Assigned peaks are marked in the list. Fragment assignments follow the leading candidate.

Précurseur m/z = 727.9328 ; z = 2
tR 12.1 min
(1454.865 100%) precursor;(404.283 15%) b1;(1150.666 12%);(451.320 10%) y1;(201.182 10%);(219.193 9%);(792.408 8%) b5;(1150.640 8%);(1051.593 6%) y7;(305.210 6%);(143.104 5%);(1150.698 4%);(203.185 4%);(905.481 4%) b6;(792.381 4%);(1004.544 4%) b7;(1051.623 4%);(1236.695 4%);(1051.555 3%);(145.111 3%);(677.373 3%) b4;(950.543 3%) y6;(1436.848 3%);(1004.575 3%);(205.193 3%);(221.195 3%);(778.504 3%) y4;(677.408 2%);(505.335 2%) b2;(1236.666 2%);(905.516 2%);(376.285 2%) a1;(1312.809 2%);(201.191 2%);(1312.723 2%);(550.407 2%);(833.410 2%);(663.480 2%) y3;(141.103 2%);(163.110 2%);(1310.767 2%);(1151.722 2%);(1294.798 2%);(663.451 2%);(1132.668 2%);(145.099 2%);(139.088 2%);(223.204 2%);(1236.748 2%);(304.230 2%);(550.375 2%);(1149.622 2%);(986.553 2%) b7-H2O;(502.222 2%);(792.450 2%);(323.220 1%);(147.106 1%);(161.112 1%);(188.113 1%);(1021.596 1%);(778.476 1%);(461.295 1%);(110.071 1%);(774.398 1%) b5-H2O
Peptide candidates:
- (+304.21)-VTGDDLVK(+304.21), 99%
Formula: C50[13C]14H111N15[15N]2O20 | Precursor error: -6.3 ppm | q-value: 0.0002

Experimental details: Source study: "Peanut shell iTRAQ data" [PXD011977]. Organism(s): Arachis hypogaea. Proteomic identification and quantitation of peanut shells under different treatment conditions. Samples were iTRAQ-labelled, pooled into two multiplexed sets, and each set was separated into high-pH reversed-phase fractions analysed by LC-MS/MS. The sample: run type: fraction series; material: shell; extract: high-pH reversed-phase peptide fraction; itraq channels: mixed treatment conditions. Digestion of the proteins employed trypsin. The instrument was TripleTOF 5600.